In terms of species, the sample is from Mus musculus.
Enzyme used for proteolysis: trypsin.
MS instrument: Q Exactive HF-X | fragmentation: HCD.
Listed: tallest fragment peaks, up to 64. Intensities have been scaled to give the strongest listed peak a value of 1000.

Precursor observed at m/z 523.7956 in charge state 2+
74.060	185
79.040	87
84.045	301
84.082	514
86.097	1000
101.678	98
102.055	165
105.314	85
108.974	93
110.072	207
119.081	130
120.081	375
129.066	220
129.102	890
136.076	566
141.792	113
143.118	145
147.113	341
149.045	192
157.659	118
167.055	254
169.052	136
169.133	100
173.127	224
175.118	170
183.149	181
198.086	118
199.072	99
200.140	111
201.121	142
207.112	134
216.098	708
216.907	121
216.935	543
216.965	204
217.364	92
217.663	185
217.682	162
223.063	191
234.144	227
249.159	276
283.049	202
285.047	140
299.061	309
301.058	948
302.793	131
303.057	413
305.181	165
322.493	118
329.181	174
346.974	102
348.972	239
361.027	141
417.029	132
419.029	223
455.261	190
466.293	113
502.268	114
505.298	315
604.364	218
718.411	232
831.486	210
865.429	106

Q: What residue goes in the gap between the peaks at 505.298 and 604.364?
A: The interval measures 99.066 and matches valine (V), residue mass 99.068.

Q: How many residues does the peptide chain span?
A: It contains 10 residues.

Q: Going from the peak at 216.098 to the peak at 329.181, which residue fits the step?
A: It works out to 113.083, which fits leucine or isoleucine (L/I) (residue mass 113.084).

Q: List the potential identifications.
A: TNLNVSLASK (99%)

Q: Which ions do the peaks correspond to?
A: 147.11: y1, 234.14: y2, 305.18: y3, 505.30: y5, 604.36: y6, 718.41: y7, 831.49: y8, 216.10: b2, 329.18: b3, 129.10: y1-18, 198.09: b2-18, 199.07: b2-17, 74.06: a1, 84.08: K-17 immonium, 86.10: L/I immonium

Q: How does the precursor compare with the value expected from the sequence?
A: The theoretical m/z is 523.7957, which gives an error of -0.1 ppm.

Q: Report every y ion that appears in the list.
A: y1, y2, y3, y5, y6, y7 and y8.

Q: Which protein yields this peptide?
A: Shugoshin 2A (Sgo2a, Q7TSY8), residues 26 to 35.